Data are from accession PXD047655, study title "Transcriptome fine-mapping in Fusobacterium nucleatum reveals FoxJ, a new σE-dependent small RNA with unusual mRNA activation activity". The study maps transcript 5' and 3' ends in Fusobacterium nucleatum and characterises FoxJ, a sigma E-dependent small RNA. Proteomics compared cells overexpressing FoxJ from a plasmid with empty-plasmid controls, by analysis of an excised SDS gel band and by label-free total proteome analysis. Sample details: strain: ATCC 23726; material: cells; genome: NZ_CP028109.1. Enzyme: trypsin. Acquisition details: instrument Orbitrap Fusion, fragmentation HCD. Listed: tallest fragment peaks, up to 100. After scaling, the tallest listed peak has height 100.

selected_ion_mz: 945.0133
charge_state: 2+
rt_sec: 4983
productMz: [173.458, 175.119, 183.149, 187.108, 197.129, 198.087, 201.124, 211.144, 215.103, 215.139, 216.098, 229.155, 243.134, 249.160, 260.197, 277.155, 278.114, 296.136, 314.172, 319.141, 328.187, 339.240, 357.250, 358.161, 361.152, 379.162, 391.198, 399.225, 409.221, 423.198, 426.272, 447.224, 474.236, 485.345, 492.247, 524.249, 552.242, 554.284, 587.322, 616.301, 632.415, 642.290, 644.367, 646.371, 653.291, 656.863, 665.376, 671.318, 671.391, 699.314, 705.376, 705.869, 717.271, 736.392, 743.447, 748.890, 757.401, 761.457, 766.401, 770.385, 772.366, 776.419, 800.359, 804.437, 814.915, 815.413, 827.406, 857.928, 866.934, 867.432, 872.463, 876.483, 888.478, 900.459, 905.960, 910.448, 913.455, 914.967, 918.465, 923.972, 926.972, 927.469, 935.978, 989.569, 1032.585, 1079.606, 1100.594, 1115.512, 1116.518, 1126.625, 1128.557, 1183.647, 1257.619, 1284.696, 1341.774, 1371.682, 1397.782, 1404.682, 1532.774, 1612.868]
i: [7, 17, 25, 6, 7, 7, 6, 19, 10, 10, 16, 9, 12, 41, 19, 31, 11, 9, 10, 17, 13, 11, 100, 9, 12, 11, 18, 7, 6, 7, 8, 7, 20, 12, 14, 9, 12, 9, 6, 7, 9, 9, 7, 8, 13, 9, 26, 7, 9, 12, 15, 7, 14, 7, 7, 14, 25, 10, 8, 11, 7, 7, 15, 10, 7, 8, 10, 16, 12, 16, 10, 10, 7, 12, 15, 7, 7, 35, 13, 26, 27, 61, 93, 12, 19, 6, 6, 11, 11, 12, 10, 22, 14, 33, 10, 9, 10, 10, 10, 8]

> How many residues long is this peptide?
The peptide has 16 residues.

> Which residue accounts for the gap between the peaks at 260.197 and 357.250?
Gap 97.053: proline (P), residue mass 97.053.

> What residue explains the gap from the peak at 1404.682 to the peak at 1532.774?
Gap: 128.092 | Match: lysine (K) | Residue mass: 128.095

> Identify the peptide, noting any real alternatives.
* IYNTLTGHLDEFKPLK [0.99]

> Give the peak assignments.
a2	249.160
y2	260.197
b2	277.155
int TGH	296.136
y3-H2O	339.240
y3	357.250
int LDE	358.161
int YNT-H2O	361.152
int YNT	379.162
b3	391.198
int LTGH	409.221
int GHLD	423.198
b4-H2O	474.236
y4	485.345
b4	492.247
b5-H2O	587.322
y5	632.415
y6-H2O	743.447
y6	761.457
b14²⁺	815.413
a8	872.463
y7	876.483
y15²⁺	888.478
b8	900.459
y8	989.569
y9	1126.625
y10	1183.647
b11	1257.619
y11	1284.696
y12	1397.782
b12	1404.682
b13	1532.774
y14	1612.868

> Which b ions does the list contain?
b2, b3, b4, b8, b11, b12, b13 and b14.

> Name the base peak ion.
m/z 357.250 is due to y3, that is, the last 3 residues (PLK), charge 1+.

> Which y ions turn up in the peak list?
y2, y3, y4, y5, y6, y7, y8, y9, y10, y11, y12, y14 and y15.